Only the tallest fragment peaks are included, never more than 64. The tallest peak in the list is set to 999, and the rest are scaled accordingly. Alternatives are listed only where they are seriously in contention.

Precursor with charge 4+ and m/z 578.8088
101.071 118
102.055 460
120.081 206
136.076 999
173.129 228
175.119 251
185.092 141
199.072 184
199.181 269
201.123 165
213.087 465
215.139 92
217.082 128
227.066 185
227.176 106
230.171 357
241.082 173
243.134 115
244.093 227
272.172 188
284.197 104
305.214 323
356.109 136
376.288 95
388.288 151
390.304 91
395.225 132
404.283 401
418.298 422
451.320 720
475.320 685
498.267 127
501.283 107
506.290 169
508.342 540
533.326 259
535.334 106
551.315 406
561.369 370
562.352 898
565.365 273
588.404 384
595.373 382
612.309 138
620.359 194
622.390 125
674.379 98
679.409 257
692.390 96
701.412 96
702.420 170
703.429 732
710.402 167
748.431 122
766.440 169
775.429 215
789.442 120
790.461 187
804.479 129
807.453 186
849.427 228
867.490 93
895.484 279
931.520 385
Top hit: (+304.21)-VALDTQSLEEDPDSGK(+304.21)
Confidence in the match: confident
Formula: C86[13C]14H164N20[15N]4O37; Calculated monoisotopic mass: 2311.2040 Da; Precursor mass error: +0.9 ppm; Cleavages seen: 10 of 15; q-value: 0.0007; Measured neutral mass: 2311.206 Da; Residues whose order the peaks leave open: Q6-D11
Matched peaks:
- y1, 451.32
- y2, 508.34
- y3, 595.37
- y4, 710.40
- y5, 807.45
- b1, 404.28
- b2, 475.32
- b3, 588.40
- b4, 703.43
- b5, 804.48
- y4-H2O, 692.39
- y5-H2O, 789.44
- y5-H2O²⁺, 395.23
- a1, 376.29
- imm. Q, 101.07
- imm. E, 102.06
- cleaved tag, 305.21

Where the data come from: Sampled organism(s): Arabidopsis thaliana. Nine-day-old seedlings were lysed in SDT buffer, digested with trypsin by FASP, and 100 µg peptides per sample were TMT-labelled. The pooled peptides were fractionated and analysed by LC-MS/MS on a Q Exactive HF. Recorded for this sample: material: seedlings; medium: MS solid medium. The digesting enzyme was trypsin. Fragmentation by HCD; spectra measured on Q Exactive HF.